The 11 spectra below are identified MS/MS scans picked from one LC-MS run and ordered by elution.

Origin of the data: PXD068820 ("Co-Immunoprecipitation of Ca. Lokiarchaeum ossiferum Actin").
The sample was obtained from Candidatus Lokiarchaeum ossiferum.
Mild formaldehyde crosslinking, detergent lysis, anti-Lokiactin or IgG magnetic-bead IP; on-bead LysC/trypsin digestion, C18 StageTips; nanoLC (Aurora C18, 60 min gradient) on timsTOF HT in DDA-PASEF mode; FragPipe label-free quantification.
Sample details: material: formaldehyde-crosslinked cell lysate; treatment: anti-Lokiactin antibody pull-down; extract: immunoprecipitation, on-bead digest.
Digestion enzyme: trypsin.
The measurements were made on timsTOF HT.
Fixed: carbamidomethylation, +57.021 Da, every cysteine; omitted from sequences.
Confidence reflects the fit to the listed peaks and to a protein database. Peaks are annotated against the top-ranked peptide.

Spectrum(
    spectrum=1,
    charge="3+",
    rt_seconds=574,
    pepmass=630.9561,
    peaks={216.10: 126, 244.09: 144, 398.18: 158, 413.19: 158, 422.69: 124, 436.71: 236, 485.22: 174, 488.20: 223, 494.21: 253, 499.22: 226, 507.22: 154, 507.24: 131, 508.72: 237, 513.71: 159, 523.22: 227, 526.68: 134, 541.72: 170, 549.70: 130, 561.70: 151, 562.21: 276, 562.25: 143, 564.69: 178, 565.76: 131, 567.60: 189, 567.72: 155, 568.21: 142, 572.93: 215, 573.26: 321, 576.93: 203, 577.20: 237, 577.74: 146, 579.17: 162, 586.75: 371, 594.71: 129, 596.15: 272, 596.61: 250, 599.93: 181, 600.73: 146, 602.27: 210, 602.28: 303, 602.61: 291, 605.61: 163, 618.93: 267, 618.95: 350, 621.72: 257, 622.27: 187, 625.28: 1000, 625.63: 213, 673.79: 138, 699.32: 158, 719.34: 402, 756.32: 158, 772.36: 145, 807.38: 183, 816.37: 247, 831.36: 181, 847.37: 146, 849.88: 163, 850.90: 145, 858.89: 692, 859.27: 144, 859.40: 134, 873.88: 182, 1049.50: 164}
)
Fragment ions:
ion	m/z
b3-H2O	244.09
b9-H2O 2+	413.19
b11-H2O 2+	485.22
b11 2+	494.21
b12-H2O 2+	513.71
b6	562.25
y18 3+	572.93
y18 3+ isotope	573.26
b13-H2O 2+	577.74
b13 2+	586.75
p-NH3 3+	625.28
b15 2+	673.79
b7	699.32
y7	719.34
b8	756.32
y18-H2O 2+	849.88
y18 2+	858.89
Match: SSSSGRHGSGSGQSSGFGHK
Confidence: high, 90%
Precursor mass error: +5.3 ppm; Intensity explained: 35%; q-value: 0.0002; Protein's organism: Homo sapiens

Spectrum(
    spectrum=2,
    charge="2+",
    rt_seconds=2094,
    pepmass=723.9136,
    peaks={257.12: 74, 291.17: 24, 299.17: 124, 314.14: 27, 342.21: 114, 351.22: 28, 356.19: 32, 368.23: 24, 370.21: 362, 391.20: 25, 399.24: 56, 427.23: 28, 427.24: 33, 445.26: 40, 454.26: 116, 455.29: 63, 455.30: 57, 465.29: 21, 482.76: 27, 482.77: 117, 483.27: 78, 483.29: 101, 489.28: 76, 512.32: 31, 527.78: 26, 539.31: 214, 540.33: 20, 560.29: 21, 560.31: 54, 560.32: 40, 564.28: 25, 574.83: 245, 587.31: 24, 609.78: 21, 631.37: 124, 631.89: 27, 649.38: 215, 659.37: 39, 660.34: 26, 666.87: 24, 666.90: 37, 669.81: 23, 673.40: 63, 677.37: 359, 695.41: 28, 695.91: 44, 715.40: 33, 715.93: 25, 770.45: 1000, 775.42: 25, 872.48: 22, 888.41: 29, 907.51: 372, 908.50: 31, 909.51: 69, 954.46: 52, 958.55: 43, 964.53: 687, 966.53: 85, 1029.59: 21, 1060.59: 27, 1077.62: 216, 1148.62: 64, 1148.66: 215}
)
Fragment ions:
ion	m/z
b4	299.17
a5	342.21
b5	370.21
y9-H2O 2+	445.26
y9 2+	454.26
y10 2+	482.77
b6	483.29
y5	489.28
y11 2+	539.31
y6	560.32
y12 2+	574.83
b14 2+	587.31
y13 2+	631.37
a8	649.38
b8-H2O	659.37
y14 2+	666.90
y7	673.40
b8	677.37
y15 2+	695.41
y15 2+ isotope	695.91
p-NH3 2+	715.40
y8	770.45
y9	907.51
b11	958.55
y10	964.53
b12	1029.59
y11-NH3	1060.59
y11	1077.62
y12	1148.66
Match: GGAIAIGHPLAASGVR
Confidence: very high, 99%
Precursor mass error: +1.6 ppm; Intensity explained: 80%; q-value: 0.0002; Protein's organism: Candidatus Lokiarchaeum

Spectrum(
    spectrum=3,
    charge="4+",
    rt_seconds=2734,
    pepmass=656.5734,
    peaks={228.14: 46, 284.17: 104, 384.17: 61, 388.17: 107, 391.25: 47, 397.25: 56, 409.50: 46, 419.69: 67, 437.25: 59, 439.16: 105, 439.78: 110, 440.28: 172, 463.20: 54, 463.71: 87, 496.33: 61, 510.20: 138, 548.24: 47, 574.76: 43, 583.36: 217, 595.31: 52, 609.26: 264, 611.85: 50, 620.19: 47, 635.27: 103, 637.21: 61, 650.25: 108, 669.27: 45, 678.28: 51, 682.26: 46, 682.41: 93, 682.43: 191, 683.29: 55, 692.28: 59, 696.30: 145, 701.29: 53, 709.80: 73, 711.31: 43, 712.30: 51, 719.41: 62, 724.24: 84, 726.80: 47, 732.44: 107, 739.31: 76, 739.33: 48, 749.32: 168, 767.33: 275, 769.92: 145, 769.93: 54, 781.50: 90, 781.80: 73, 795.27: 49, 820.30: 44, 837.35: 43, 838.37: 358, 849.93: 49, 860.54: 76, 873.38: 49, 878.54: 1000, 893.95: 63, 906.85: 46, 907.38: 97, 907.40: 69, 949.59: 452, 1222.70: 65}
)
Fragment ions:
ion	m/z
y2	284.17
b8 2+	384.17
NCL internal	388.17
y7 2+	391.25
y3	397.25
b9 2+	419.69
SVLH internal	437.25
b4	439.16
y8 2+	439.78
b10 2+	463.20
y4	496.33
b5	510.20
y5	583.36
b6	609.26
y11 2+	611.85
b13-H2O 2+	635.27
b7-H2O	678.28
y6	682.43
b14-H2O 2+	692.28
b7	696.30
b14 2+	701.29
y13 2+	719.41
b8-H2O	749.32
b8	767.33
y14 2+	769.92
y7	781.50
b9	838.37
y15 2+	849.93
y8-H2O	860.54
b17 2+	873.38
y8	878.54
b10-H2O	907.38
y9	949.59
y11	1222.70
Match: GEHDAVSAASCTTNCLAPVVSVLHK
Confidence: very high, 99%
Precursor mass error: +4.4 ppm; Intensity explained: 72%; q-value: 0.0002; Protein's organism: Candidatus Lokiarchaeum

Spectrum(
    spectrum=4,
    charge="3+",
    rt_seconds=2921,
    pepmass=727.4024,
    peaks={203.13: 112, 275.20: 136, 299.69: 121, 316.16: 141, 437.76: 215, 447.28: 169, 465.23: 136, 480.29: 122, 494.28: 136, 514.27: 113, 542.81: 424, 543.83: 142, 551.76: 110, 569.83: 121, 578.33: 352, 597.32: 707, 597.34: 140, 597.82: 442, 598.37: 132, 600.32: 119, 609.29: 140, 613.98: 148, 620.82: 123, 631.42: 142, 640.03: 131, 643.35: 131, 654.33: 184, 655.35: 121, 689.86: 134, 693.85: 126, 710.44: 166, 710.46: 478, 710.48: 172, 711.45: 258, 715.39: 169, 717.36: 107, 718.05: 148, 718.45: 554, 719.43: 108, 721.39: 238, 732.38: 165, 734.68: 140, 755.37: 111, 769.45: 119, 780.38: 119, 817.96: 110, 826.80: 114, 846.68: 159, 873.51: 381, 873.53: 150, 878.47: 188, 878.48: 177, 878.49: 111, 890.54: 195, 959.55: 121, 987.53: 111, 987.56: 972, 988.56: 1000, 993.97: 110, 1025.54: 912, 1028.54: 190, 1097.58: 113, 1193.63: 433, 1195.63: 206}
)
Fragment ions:
ion	m/z
PAF internal	316.16
b8 2+	494.28
b9 2+	542.81
b10 2+	578.33
y11 2+	597.32
y6	631.42
b11-NH3 2+	643.35
y12 2+	654.33
b6	710.46
y7	718.45
p-H2O 3+	721.39
b7	873.53
y8	878.48
b8	987.56
b8 isotope	988.56
y9	1025.54
y11	1193.63
Match: VRVELLYNPAFCSLATAKK
Confidence: high, 90%
Precursor mass error: +1.4 ppm; Intensity explained: 50%; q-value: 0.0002; Protein's organism: Bos taurus

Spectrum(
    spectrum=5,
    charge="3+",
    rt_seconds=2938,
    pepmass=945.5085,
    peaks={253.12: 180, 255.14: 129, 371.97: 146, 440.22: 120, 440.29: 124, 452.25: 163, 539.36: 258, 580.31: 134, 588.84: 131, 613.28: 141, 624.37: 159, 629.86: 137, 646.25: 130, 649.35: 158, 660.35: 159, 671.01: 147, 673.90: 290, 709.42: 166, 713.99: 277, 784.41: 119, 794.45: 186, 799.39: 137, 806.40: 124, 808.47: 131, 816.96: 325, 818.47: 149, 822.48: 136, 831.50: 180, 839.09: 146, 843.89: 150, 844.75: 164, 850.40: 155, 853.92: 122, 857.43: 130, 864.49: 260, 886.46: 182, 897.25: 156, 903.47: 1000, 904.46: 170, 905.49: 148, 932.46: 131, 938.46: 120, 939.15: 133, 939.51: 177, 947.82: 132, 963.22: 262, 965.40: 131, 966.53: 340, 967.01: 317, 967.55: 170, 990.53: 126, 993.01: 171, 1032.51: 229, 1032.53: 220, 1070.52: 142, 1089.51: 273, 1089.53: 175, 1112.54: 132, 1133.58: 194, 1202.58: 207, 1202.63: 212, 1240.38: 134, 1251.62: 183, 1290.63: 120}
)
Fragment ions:
ion	m/z
b4	440.29
y8 2+	452.25
b5	539.36
b12 2+	588.84
b13-NH3 2+	629.86
b14 2+	673.90
b15 2+	709.42
b17 2+	816.96
b8	822.48
b18-H2O 2+	864.49
y8-NH3	886.46
y8	903.47
p-H2O 3+	939.51
b20 2+	966.53
y9	1032.51
y10	1089.53
y11	1202.63
Match: RALVVPGEPVGTVAAQSIGEPGTQMTLR
Confidence: high, 90%
Precursor mass error: -2.9 ppm; Intensity explained: 36%; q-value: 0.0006; Protein's organism: Candidatus Lokiarchaeum

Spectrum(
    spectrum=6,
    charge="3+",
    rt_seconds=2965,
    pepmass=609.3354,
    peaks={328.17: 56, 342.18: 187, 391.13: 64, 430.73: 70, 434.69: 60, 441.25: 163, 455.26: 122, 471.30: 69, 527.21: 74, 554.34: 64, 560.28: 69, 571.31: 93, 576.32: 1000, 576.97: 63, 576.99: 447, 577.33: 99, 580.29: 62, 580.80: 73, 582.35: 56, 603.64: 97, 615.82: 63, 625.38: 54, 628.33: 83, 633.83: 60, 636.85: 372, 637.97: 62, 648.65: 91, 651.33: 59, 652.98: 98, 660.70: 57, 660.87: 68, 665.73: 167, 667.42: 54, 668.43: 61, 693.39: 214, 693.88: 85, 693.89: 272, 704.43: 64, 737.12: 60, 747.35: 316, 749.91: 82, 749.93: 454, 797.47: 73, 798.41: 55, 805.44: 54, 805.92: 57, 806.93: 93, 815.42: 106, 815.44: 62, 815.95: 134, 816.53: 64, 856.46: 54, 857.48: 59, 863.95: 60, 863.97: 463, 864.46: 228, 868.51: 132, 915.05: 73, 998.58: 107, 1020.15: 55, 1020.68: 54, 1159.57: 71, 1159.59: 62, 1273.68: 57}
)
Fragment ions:
ion	m/z
b3	328.17
PMI internal	342.18
y7 2+	430.73
b4	441.25
PMIL internal	455.26
MILI internal	471.30
b5	554.34
y15 3+	576.32
y10 2+	580.29
y11-NH3 2+	628.33
y11 2+	636.85
b6	667.42
y12 2+	693.39
y12 2+ isotope	693.89
y6	747.35
y13 2+	749.93
y14-NH3 2+	806.93
y14 2+	815.44
y15 2+	863.97
y10	1159.59
Match: VPMILIGNKIDLEENK
Confidence: very high, 99%
Precursor mass error: -9.6 ppm; Intensity explained: 53%; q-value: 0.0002; Protein's organism: Candidatus Lokiarchaeum

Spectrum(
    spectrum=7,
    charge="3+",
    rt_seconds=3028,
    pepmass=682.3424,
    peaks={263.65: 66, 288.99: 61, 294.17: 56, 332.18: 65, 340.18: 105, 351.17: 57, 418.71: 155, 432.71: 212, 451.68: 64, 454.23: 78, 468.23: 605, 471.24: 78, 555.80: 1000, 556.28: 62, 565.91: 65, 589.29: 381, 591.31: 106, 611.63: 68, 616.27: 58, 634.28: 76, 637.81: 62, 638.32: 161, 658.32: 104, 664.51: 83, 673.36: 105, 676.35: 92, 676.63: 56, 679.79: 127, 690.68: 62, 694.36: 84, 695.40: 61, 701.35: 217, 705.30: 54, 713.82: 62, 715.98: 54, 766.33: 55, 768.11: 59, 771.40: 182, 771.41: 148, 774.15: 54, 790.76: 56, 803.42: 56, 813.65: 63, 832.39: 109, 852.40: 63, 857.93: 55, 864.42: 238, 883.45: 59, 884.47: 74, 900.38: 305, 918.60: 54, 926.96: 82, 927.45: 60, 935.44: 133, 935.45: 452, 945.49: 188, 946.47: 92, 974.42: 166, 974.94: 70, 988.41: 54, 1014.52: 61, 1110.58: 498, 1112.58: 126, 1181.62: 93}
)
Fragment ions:
ion	m/z
b2	294.17
PEL internal	340.18
b6 2+	432.71
b7 2+	468.23
y9 2+	555.80
y10 2+	591.31
b10 2+	637.81
y5	658.32
a5	673.36
p-H2O 3+	676.35
b11 2+	694.36
b5	701.35
y6	771.40
b6	864.42
y7	884.47
b7	935.45
y9	1110.58
y10	1181.62
Match: RHPYFYAPELLYYANK
Confidence: high, 90%
Precursor mass error: -7.5 ppm; Intensity explained: 50%; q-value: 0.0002; Protein's organism: Bos taurus

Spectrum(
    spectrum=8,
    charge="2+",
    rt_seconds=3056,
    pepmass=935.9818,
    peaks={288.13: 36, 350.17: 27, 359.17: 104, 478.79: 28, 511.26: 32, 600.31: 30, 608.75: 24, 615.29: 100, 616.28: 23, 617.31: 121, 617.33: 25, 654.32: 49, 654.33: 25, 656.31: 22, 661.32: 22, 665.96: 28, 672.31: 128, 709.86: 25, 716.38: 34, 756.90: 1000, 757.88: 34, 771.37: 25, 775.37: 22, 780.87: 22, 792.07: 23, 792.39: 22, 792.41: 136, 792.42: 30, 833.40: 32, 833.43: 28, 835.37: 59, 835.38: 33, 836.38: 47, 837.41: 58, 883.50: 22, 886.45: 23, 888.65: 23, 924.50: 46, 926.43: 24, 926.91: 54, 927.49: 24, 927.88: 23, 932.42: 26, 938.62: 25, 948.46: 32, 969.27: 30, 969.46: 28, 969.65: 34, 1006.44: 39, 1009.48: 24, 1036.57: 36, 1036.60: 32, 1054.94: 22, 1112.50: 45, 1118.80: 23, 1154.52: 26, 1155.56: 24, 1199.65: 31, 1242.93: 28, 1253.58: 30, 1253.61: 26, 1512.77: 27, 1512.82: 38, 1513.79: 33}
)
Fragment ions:
ion	m/z
b3	288.13
b4	359.17
y6	615.29
b7	654.32
y7	672.31
y15 2+	756.90
y16 2+	792.41
y17-NH3 2+	833.43
y8	835.38
y9	948.46
b11	1036.60
b12	1199.65
y15	1512.77
Match: MGVAPPTGVLLYGPPGCGK
Confidence: high, 90%
Precursor mass error: +0.5 ppm; Intensity explained: 52%; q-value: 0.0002; Protein's organism: Candidatus Lokiarchaeum

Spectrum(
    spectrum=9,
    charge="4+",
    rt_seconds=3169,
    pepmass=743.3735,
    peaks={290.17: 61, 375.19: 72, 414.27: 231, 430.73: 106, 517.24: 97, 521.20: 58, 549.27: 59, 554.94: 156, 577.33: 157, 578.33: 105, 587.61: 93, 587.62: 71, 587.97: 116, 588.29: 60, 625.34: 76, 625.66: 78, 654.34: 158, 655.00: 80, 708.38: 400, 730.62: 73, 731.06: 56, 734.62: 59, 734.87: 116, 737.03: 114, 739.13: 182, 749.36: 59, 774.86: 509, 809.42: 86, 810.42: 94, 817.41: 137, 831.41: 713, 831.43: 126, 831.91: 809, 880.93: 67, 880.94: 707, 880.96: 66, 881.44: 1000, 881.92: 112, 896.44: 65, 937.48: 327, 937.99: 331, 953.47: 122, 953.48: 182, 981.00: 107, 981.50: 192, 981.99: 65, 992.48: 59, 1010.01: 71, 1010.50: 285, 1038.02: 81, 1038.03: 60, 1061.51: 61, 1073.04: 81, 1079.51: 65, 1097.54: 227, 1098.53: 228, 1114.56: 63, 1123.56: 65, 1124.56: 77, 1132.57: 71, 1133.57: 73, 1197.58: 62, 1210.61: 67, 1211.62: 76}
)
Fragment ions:
ion	m/z
y4	414.27
y11 2+	549.27
y5	577.33
b15 3+	587.62
b17 3+	654.34
y6	708.38
p-NH3 4+	739.13
b13 2+	774.86
y7	809.42
b14 2+	831.41
b14 2+ isotope	831.91
b15 2+	880.94
b15 2+ isotope	881.44
y8	896.44
b16 2+	937.48
y9	953.47
b17 2+	981.00
b17 2+ isotope	981.50
y10-H2O	992.48
y10	1010.50
b19 2+	1038.02
b20-NH3 2+	1073.04
y11-H2O	1079.51
y11	1097.54
b21-NH3 2+	1123.56
b22 2+	1197.58
y12	1210.61
y12 isotope	1211.62
Match: ACDVDLRRDLYGNIVLSGGSTMYPGLK
Confidence: high, 90%
Precursor mass error: -3.0 ppm; Intensity explained: 66%; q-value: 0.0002; Protein's organism: Candidatus Lokiarchaeum

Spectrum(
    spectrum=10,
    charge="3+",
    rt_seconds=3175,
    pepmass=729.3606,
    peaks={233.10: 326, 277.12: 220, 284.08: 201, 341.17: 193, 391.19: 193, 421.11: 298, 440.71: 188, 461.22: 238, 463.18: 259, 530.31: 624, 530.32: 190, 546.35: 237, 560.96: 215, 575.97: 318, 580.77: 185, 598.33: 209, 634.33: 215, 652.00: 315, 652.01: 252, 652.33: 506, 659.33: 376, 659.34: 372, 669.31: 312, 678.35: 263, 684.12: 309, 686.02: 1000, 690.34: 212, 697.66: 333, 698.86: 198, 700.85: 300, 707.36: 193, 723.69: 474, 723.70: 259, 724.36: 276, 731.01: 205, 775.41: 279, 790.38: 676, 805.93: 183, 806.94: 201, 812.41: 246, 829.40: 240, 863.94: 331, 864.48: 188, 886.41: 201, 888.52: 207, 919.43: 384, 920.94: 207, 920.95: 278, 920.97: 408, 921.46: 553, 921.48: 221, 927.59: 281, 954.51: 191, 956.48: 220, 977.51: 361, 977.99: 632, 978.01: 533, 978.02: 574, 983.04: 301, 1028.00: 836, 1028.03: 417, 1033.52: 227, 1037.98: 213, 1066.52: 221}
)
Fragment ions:
ion	m/z
b2	233.10
y4	530.31
b10 2+	634.33
y15 3+	652.00
y15 3+ isotope	652.33
y5	659.34
b11-NH3 2+	690.34
b11 2+	698.86
p-NH3 3+	723.69
y6	790.38
y12 2+	805.93
y7	919.43
y14 2+	920.95
y14 2+ isotope	921.46
y15 2+	977.51
y15 2+ isotope	978.01
y16 2+	1028.03
y8	1066.52
Match: MTLDDFRIKFEMEQNLR
Confidence: very high, 99%
Precursor mass error: -2.8 ppm; Intensity explained: 34%; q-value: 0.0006; Protein's organism: Homo sapiens

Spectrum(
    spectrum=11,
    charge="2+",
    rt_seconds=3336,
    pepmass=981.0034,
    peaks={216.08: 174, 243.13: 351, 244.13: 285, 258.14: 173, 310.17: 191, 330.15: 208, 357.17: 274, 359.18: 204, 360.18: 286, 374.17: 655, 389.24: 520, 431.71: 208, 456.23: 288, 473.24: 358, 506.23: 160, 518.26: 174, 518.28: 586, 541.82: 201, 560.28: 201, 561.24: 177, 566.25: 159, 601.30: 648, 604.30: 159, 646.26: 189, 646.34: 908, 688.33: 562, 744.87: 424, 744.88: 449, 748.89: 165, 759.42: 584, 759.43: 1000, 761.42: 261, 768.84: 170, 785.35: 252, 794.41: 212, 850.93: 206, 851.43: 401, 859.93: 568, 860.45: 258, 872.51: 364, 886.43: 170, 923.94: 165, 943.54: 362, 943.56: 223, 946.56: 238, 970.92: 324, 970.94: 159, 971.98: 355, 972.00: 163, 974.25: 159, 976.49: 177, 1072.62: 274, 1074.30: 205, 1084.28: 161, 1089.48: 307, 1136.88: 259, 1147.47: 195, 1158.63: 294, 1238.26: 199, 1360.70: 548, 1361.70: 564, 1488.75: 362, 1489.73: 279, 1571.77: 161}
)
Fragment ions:
ion	m/z
b2	243.13
MVQ internal	359.18
b3	374.17
y3	389.24
b4	473.24
y4	518.28
b5	601.30
y5	646.34
b6	688.33
y13 2+	744.88
y6	759.42
b7-H2O	785.35
y14 2+	794.41
y15-H2O 2+	850.93
y15-NH3 2+	851.43
y15 2+	859.93
y7	872.51
y8	943.54
p-H2O 2+	972.00
b10	1089.48
y10	1158.63
y12	1360.70
y12 isotope	1361.70
y13	1488.75
Match: EIMVQSDSQAIIQELEK
Confidence: very high, 98%
Precursor mass error: +5.1 ppm; Intensity explained: 52%; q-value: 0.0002; Protein's organism: Candidatus Lokiarchaeum